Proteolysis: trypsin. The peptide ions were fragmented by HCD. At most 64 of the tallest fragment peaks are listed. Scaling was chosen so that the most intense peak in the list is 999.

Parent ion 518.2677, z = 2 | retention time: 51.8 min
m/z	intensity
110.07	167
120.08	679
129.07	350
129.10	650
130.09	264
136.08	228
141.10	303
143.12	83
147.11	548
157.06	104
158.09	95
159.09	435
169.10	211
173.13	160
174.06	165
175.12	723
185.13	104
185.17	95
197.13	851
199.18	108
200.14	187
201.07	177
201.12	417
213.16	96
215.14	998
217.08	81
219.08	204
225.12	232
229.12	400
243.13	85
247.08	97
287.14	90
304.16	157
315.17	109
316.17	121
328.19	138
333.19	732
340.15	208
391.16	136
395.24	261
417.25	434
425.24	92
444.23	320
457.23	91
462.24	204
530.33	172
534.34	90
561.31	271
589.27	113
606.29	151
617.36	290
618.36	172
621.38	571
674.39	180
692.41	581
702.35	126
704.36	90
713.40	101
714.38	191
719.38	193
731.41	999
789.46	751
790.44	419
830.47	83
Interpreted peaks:
  175.12 y1 +R
  534.34 y4 +FVL
  621.38 y5 +S
  692.41 y6 +A
  395.24 y7(2+) +P
  247.08 b2 +MD
  158.09 y1-NH3
  219.08 a2
  120.08 imm(F)
Candidate: MDPASFVLR
Confidence: 0.99
Elemental formula: C46H74N12O13S
Mass error: -1.0 ppm
Share of listed intensity explained: 18%
Bond coverage: 5 of 8
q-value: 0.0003
Neutral mass: 1034.521 Da